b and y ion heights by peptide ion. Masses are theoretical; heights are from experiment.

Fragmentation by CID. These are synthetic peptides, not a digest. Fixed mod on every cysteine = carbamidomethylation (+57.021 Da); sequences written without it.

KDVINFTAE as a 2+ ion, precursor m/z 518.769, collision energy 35
1) [148.060,73] (y1)
2) [219.098,206] (y2)
3) [244.129,32] (b2)
4) [320.145,189] (y3)
5) [343.198,91] (b3)
6) [359.200,1] (b6 2+)
7) [409.724,32] (b7 2+)
8) [445.243,92] (b8 2+)
9) [456.282,484] (b4)
10) [467.214,361] (y4)
11) [570.325,236] (b5)
12) [581.257,410] (y5)
13) [694.341,124] (y6)
14) [717.393,317] (b6)
15) [793.409,16] (y7)
16) [818.441,536] (b7)
17) [889.478,999] (b8)
18) [908.436,5] (y8)

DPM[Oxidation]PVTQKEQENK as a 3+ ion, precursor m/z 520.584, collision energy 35
1) [147.113,1] (y1)
2) [213.087,16] (b2)
3) [259.632,1] (y4 2+)
4) [261.156,60] (y2)
5) [324.153,6] (y5 2+)
6) [360.122,31] (b3)
7) [388.201,14] (y6 2+)
8) [390.198,5] (y3)
9) [452.230,9] (y7 2+)
10) [457.175,3] (b4)
11) [457.226,3] (b8 2+)
12) [502.754,116] (y8 2+)
13) [518.257,1] (y4)
14) [521.747,1] (b9 2+)
15) [552.288,23] (y9 2+)
16) [556.244,24] (b5)
17) [585.777,5] (b10 2+)
18) [600.815,999] (y10 2+)
19) [647.299,28] (y5)
20) [650.298,44] (b11 2+)
21) [657.291,9] (b6)
22) [674.332,223] (y11 2+)
23) [707.319,14] (b12 2+)
24) [722.859,5] (y12 2+)
25) [775.394,11] (y6)
26) [785.350,13] (b7)
27) [903.453,2] (y7)
28) [913.445,4] (b8)
29) [1004.501,7] (y8)
30) [1042.487,1] (b9)
31) [1103.569,1] (y9)
32) [1170.546,1] (b10)
33) [1200.622,1] (y10)
34) [1299.589,1] (b11)

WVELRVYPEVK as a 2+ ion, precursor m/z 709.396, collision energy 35
1) [246.181,237] (y2)
2) [286.155,38] (b2)
3) [342.695,2] (b5 2+)
4) [367.708,2] (y6 2+)
5) [375.224,8] (y3)
6) [392.229,1] (b6 2+)
7) [415.198,29] (b3)
8) [472.277,297] (y4)
9) [502.300,102] (y8 2+)
10) [522.287,20] (b8 2+)
11) [528.282,7] (b4)
12) [566.822,64] (y9 2+)
13) [586.809,110] (b9 2+)
14) [616.356,44] (y10 2+)
15) [635.340,75] (y5)
16) [636.343,64] (b10 2+)
17) [684.383,68] (b5)
18) [734.408,34] (y6)
19) [783.451,87] (b6)
20) [890.509,42] (y7)
21) [946.515,646] (b7)
22) [1003.594,110] (y8)
23) [1043.567,21] (b8)
24) [1132.636,160] (y9)
25) [1172.610,999] (b9)
26) [1231.704,16] (y10)
27) [1271.678,363] (b10)

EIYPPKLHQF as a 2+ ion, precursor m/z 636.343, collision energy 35
1) [243.134,141] (b2)
2) [294.145,108] (y2)
3) [336.695,7] (y5 2+)
4) [364.703,4] (b6 2+)
5) [385.221,53] (y6 2+)
6) [406.197,79] (b3)
7) [421.245,4] (b7 2+)
8) [431.204,52] (y3)
9) [433.748,538] (y7 2+)
10) [489.774,62] (b8 2+)
11) [503.250,34] (b4)
12) [515.279,813] (y8 2+)
13) [544.288,420] (y4)
14) [553.803,853] (b9 2+)
15) [571.821,56] (y9 2+)
16) [600.303,90] (b5)
17) [672.383,31] (y5)
18) [728.398,31] (b6)
19) [769.436,190] (y6)
20) [841.482,46] (b7)
21) [866.488,999] (y7)
22) [978.541,304] (b8)
23) [1029.552,127] (y8)
24) [1106.599,20] (b9)
25) [1142.636,4] (y9)

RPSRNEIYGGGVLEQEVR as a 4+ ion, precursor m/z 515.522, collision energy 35
1) [166.436,1] (b4 3+)
2) [171.100,3] (b3 2+)
3) [175.119,29] (y1)
4) [202.119,2] (y3 2+)
5) [204.451,1] (b5 3+)
6) [247.465,1] (b6 3+)
7) [249.151,4] (b4 2+)
8) [254.161,2] (b2)
9) [266.148,22] (y4 2+)
10) [274.187,48] (y2)
11) [285.159,2] (b7 3+)
12) [306.172,3] (b5 2+)
13) [330.669,46] (y5 2+)
14) [341.193,9] (b3)
15) [358.521,4] (b9 3+)
16) [377.528,3] (b10 3+)
17) [387.211,189] (y6 2+)
18) [396.535,7] (b11 3+)
19) [403.230,75] (y3)
20) [427.236,9] (b7 2+)
21) [429.558,58] (b12 3+)
22) [436.745,10] (y7 2+)
23) [465.256,12] (y8 2+)
24) [467.253,174] (b13 3+)
25) [493.767,32] (y9 2+)
26) [497.294,70] (b4)
27) [508.767,11] (b8 2+)
28) [522.278,1] (y10 2+)
29) [531.289,183] (y4)
30) [537.278,6] (b9 2+)
31) [552.953,35] (b15 3+)
32) [565.789,8] (b10 2+)
33) [573.632,7] (y15 3+)
34) [594.299,169] (b11 2+)
35) [595.967,63] (b16 3+)
36) [602.643,7] (y16 3+)
37) [611.337,14] (b5)
38) [628.990,31] (b17 3+)
39) [634.994,37] (y17 3+)
40) [643.834,999] (b12 2+)
41) [660.331,197] (y5)
42) [660.351,197] (y12 2+)
43) [700.376,336] (b13 2+)
44) [724.873,15] (y13 2+)
45) [740.380,1] (b6)
46) [764.897,80] (b14 2+)
47) [773.415,50] (y6)
48) [781.894,3] (y14 2+)
49) [828.926,16] (b15 2+)
50) [853.464,1] (b7)
51) [872.484,1] (y7)
52) [893.448,26] (b16 2+)
53) [903.461,1] (y16 2+)
54) [986.527,1] (y9)

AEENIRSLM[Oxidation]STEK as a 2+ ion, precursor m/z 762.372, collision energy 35
1) [276.155,58] (y2)
2) [330.130,22] (b3)
3) [357.182,9] (b6 2+)
4) [377.203,58] (y3)
5) [406.197,5] (y7 2+)
6) [444.173,37] (b4)
7) [457.241,25] (b8 2+)
8) [464.235,156] (y4)
9) [484.247,18] (y8 2+)
10) [530.758,32] (b9 2+)
11) [540.790,26] (y9 2+)
12) [557.257,97] (b5)
13) [574.274,34] (b10 2+)
14) [597.811,261] (y10 2+)
15) [611.271,98] (y5)
16) [624.798,14] (b11 2+)
17) [662.332,999] (y11 2+)
18) [689.319,61] (b12 2+)
19) [713.358,230] (b6)
20) [724.355,46] (y6)
21) [800.390,48] (b7)
22) [811.387,148] (y7)
23) [913.474,257] (b8)
24) [967.488,109] (y8)
25) [1060.509,301] (b9)
26) [1080.572,48] (y9)
27) [1147.541,71] (b10)
28) [1194.615,22] (y10)
29) [1248.589,150] (b11)
30) [1323.657,20] (y11)
31) [1377.631,354] (b12)

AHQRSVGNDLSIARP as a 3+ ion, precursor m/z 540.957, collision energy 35
1) [169.085,3] (b3 2+)
2) [172.108,2] (y3 2+)
3) [209.103,167] (b2)
4) [247.135,9] (b4 2+)
5) [272.166,40] (y5 2+)
6) [272.172,40] (y2)
7) [290.651,19] (b5 2+)
8) [328.708,7] (y6 2+)
9) [337.162,28] (b3)
10) [340.185,102] (b6 2+)
11) [343.209,158] (y3)
12) [368.696,37] (b7 2+)
13) [386.222,10] (y7 2+)
14) [425.718,133] (b8 2+)
15) [443.243,23] (y8 2+)
16) [456.293,225] (y4)
17) [471.754,10] (y9 2+)
18) [483.231,999] (b9 2+)
19) [493.263,47] (b4)
20) [521.288,48] (y10 2+)
21) [543.325,21] (y5)
22) [580.295,16] (b5)
23) [583.289,136] (b11 2+)
24) [639.831,67] (b12 2+)
25) [642.855,75] (y12 2+)
26) [656.409,233] (y6)
27) [675.350,26] (b13 2+)
28) [679.363,157] (b6)
29) [706.884,514] (y13 2+)
30) [736.385,36] (b7)
31) [753.400,219] (b14 2+)
32) [771.436,62] (y7)
33) [775.413,15] (y14 2+)
34) [850.428,19] (b8)
35) [885.479,19] (y8)
36) [942.500,63] (y9)
37) [965.455,45] (b9)
38) [1041.569,3] (y10)
39) [1078.539,9] (b10)
40) [1128.601,5] (y11)
41) [1165.571,3] (b11)

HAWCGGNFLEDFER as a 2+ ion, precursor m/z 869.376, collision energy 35
1) [304.162,16] (y2)
2) [392.153,4] (b7 2+)
3) [395.183,72] (b3)
4) [451.230,300] (y3)
5) [465.687,6] (b8 2+)
6) [478.230,6] (y7 2+)
7) [522.229,16] (b9 2+)
8) [535.251,2] (y8 2+)
9) [555.213,70] (b4)
10) [566.257,177] (y4)
11) [586.751,5] (b10 2+)
12) [592.273,5] (y10 2+)
13) [612.235,35] (b5)
14) [644.264,3] (b11 2+)
15) [669.256,65] (b6)
16) [672.288,51] (y11 2+)
17) [695.299,144] (y5)
18) [717.798,7] (b12 2+)
19) [765.328,133] (y12 2+)
20) [782.320,8] (b13 2+)
21) [783.299,61] (b7)
22) [800.846,68] (y13 2+)
23) [808.384,138] (y6)
24) [930.368,63] (b8)
25) [955.452,116] (y7)
26) [1043.452,100] (b9)
27) [1069.495,116] (y8)
28) [1126.516,100] (y9)
29) [1172.494,136] (b10)
30) [1183.538,429] (y10)
31) [1287.521,250] (b11)
32) [1343.568,518] (y11)
33) [1434.590,29] (b12)
34) [1529.648,999] (y12)
35) [1563.632,86] (b13)
36) [1600.685,97] (y13)

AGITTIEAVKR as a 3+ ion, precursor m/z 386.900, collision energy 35
1) [129.066,39] (b2)
2) [175.119,12] (y1)
3) [201.645,4] (y3 2+)
4) [237.163,8] (y4 2+)
5) [242.150,82] (b3)
6) [301.685,8] (y5 2+)
7) [303.214,4] (y2)
8) [343.198,41] (b4)
9) [358.227,34] (y6 2+)
10) [402.282,1] (y3)
11) [408.751,182] (y7 2+)
12) [444.245,7] (b5)
13) [459.274,999] (y8 2+)
14) [473.319,6] (y4)
15) [492.790,2] (b10 2+)
16) [515.816,422] (y9 2+)
17) [544.327,385] (y10 2+)
18) [557.329,2] (b6)
19) [602.362,6] (y5)
20) [686.372,3] (b7)
21) [715.446,1] (y6)
22) [757.409,1] (b8)
23) [856.477,1] (b9)

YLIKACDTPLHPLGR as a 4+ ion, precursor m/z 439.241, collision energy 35
1) [173.116,6] (y3 2+)
2) [175.119,10] (y1)
3) [221.642,111] (y4 2+)
4) [231.478,2] (y6 3+)
5) [232.140,33] (y2)
6) [263.829,18] (y7 3+)
7) [277.155,490] (b2)
8) [290.172,38] (y5 2+)
9) [295.189,11] (b5 2+)
10) [297.512,11] (y8 3+)
11) [345.224,37] (y3)
12) [346.714,17] (y6 2+)
13) [375.204,39] (b6 2+)
14) [389.198,13] (y10 3+)
15) [390.239,38] (b3)
16) [395.240,147] (y7 2+)
17) [412.877,24] (y11 3+)
18) [432.718,87] (b7 2+)
19) [442.277,82] (y4)
20) [445.764,170] (y8 2+)
21) [455.575,401] (y12 3+)
22) [483.242,50] (b8 2+)
23) [503.277,54] (y9 2+)
24) [508.274,21] (b13 3+)
25) [527.282,11] (b14 3+)
26) [530.964,999] (y14 3+)
27) [531.768,552] (b9 2+)
28) [579.336,40] (y5)
29) [583.293,42] (y10 2+)
30) [588.310,104] (b10 2+)
31) [589.371,47] (b5)
32) [618.811,277] (y11 2+)
33) [656.840,39] (b11 2+)
34) [682.859,27] (y12 2+)
35) [692.420,2] (y6)
36) [705.366,3] (b12 2+)
37) [739.401,5] (y13 2+)
38) [749.401,6] (b6)
39) [789.473,4] (y7)
40) [790.419,3] (b14 2+)
41) [864.428,7] (b7)
42) [965.476,7] (b8)
43) [1005.548,1] (y9)
44) [1062.529,1] (b9)
45) [1175.613,4] (b10)

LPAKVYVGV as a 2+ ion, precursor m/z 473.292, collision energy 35
1) [175.108,56] (y2)
2) [211.144,47] (b2)
3) [274.176,19] (y3)
4) [282.181,10] (b3)
5) [336.708,1] (b6 2+)
6) [368.224,3] (y7 2+)
7) [386.242,30] (b7 2+)
8) [410.276,14] (b4)
9) [414.753,31] (b8 2+)
10) [416.750,999] (y8 2+)
11) [437.239,14] (y4)
12) [509.345,16] (b5)
13) [536.308,10] (y5)
14) [664.403,26] (y6)
15) [672.408,38] (b6)
16) [735.440,175] (y7)
17) [771.476,161] (b7)
18) [828.498,49] (b8)
19) [832.493,76] (y8)

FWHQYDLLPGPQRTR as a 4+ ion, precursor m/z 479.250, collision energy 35
1) [175.119,13] (y1)
2) [187.447,4] (y4 3+)
3) [219.798,3] (y5 3+)
4) [236.111,1] (b3 2+)
5) [271.156,110] (y7 3+)
6) [276.167,3] (y2)
7) [280.667,2] (y4 2+)
8) [300.140,6] (b4 2+)
9) [308.851,13] (y8 3+)
10) [329.193,12] (y5 2+)
11) [334.155,13] (b2)
12) [346.545,4] (y9 3+)
13) [357.704,30] (y6 2+)
14) [381.672,11] (b5 2+)
15) [384.888,8] (y10 3+)
16) [406.230,999] (y7 2+)
17) [432.268,4] (y3)
18) [439.185,76] (b6 2+)
19) [439.242,76] (y11 3+)
20) [462.772,113] (y8 2+)
21) [471.214,39] (b3)
22) [495.727,72] (b7 2+)
23) [519.314,101] (y9 2+)
24) [527.615,36] (y13 3+)
25) [552.269,139] (b8 2+)
26) [560.326,1] (y4)
27) [576.828,77] (y10 2+)
28) [589.641,66] (y14 3+)
29) [599.273,15] (b4)
30) [600.795,7] (b9 2+)
31) [629.306,2] (b10 2+)
32) [657.379,2] (y5)
33) [658.359,18] (y11 2+)
34) [677.833,1] (b11 2+)
35) [714.401,7] (y6)
36) [762.336,4] (b5)
37) [811.453,9] (y7)
38) [819.912,1] (b13 2+)
39) [870.436,1] (b14 2+)
40) [877.363,19] (b6)
41) [883.958,1] (y14 2+)
42) [990.447,84] (b7)
43) [1103.531,15] (b8)

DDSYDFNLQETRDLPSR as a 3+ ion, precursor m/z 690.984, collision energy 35
1) [231.061,35] (b2)
2) [262.151,2] (y2)
3) [294.161,1] (y5 2+)
4) [318.093,43] (b3)
5) [359.204,35] (y3)
6) [372.212,15] (y6 2+)
7) [422.735,42] (y7 2+)
8) [472.288,27] (y4)
9) [481.157,21] (b4)
10) [487.257,108] (y8 2+)
11) [551.286,133] (y9 2+)
12) [587.315,22] (y5)
13) [596.183,46] (b5)
14) [664.849,190] (y11 2+)
15) [738.384,396] (y12 2+)
16) [742.818,6] (b12 2+)
17) [743.252,36] (b6)
18) [743.416,36] (y6)
19) [795.897,999] (y13 2+)
20) [800.332,15] (b13 2+)
21) [844.464,6] (y7)
22) [856.874,45] (b14 2+)
23) [857.295,45] (b7)
24) [877.429,486] (y14 2+)
25) [905.400,5] (b15 2+)
26) [920.945,595] (y15 2+)
27) [948.916,3] (b16 2+)
28) [970.379,22] (b8)
29) [973.506,1] (y8)
30) [978.458,7] (y16 2+)
31) [1098.438,10] (b9)
32) [1101.565,1] (y9)
33) [1214.649,1] (y10)
34) [1227.480,3] (b10)
35) [1328.528,1] (b11)
36) [1328.692,1] (y11)

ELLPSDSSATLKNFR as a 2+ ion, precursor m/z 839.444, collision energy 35
1) [243.134,7] (b2)
2) [322.187,10] (y2)
3) [356.218,10] (b3)
4) [425.251,2] (y7 2+)
5) [436.230,36] (y3)
6) [453.271,1] (b4)
7) [468.767,3] (y8 2+)
8) [512.283,38] (y9 2+)
9) [540.303,1] (b5)
10) [564.325,45] (y4)
11) [569.796,10] (y10 2+)
12) [613.312,7] (y11 2+)
13) [621.832,1] (b12 2+)
14) [655.330,13] (b6)
15) [661.839,999] (y12 2+)
16) [677.409,26] (y5)
17) [718.381,204] (y13 2+)
18) [742.362,5] (b7)
19) [752.388,4] (b14 2+)
20) [774.923,60] (y14 2+)
21) [778.457,40] (y6)
22) [849.494,30] (y7)
23) [900.431,5] (b9)
24) [936.526,31] (y8)
25) [1001.479,8] (b10)
26) [1023.558,110] (y9)
27) [1114.563,8] (b11)
28) [1138.585,19] (y10)
29) [1225.617,22] (y11)
30) [1242.658,3] (b12)
31) [1322.670,195] (y12)
32) [1356.701,11] (b13)
33) [1435.754,5] (y13)
34) [1503.769,5] (b14)